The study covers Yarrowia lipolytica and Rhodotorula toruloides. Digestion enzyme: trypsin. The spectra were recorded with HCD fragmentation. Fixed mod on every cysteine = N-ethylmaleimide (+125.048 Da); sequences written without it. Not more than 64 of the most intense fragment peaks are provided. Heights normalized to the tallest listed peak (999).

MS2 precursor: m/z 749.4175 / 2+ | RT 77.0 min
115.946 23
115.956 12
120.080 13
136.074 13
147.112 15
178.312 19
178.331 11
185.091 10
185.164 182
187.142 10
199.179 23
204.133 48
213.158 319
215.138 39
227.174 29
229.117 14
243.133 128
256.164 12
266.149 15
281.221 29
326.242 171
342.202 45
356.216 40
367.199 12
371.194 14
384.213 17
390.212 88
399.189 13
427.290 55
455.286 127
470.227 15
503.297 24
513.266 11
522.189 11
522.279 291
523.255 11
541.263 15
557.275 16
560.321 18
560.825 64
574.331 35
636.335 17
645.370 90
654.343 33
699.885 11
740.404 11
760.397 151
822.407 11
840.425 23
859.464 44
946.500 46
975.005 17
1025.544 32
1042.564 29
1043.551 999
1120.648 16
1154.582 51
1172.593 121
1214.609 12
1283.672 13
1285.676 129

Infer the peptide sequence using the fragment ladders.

The precursor appears at m/z 749.4175 with charge 2+; its neutral mass is 1496.820 Da.

Take water plus a proton (19.018) as the start and read the y series from the C-terminus:
y1 147.112: +128.094 = K
y2 204.133: +57.021 = G
y3 390.212: +186.079 = W
y4 503.297: +113.085 = L/I
y5 574.331: +71.034 = A
y6 645.370: +71.039 = A
y7 760.397: +115.027 = perhaps D
y8 859.464: +99.067 = V
y9 946.500: +87.036 = S
y10 1043.551: +97.051 = P
y11 1172.593: +129.042 = E
y12 1285.676: +113.083 = L/I
End of the y ladder to MH+: 212.15 = a gap that may be L/I + V (this step gives no order)

We read the b series from the N-terminus, starting from a proton (1.007):
b2 213.158: +212.151 = a gap that may be L/I + V (this step gives no order)
b3 326.242: +113.084 = L/I
b4 455.286: +129.044 = E

Combined: <gap 212.151>LEPSV<gap 115.027>AALWGK. These steps give only the mass of each gap. L stands for leucine or isoleucine, which have the same mass.

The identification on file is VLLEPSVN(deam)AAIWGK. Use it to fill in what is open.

212.151 = VL (calculated 212.152)
115.027 = N(deam) (calculated 115.027)
Calculated mass 1496.824 Da; observed 1496.820 Da.

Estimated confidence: 99%
Annotated peaks:
  1043.551 y10
  213.158 b2
  522.279 y10²⁺
  185.164 a2
  326.242 b3
  760.397 y7
  1285.676 y12
  243.133 internal-LE
  455.286 b4
  1172.593 y11
  645.370 y6
  390.212 y3
  427.290 a4
  1154.582 y11-H2O
  204.133 y2
  946.500 y9
  859.464 y8
  356.216 internal-LLE
  215.138 internal-LE-CO
  574.331 y5
  1025.544 y10-H2O
  227.174 internal-LL
  503.297 y4
  199.179 internal-LL-CO
  147.112 y1
  541.263 internal-PSVN(deam)AA
  470.227 internal-PSVN(deam)A
  371.194 internal-N(deam)AAI
  399.189 internal-PSVN(deam)
  256.164 internal-AAI
  699.885 y13²⁺
  740.404 parent-H2O²⁺
  185.091 internal-PS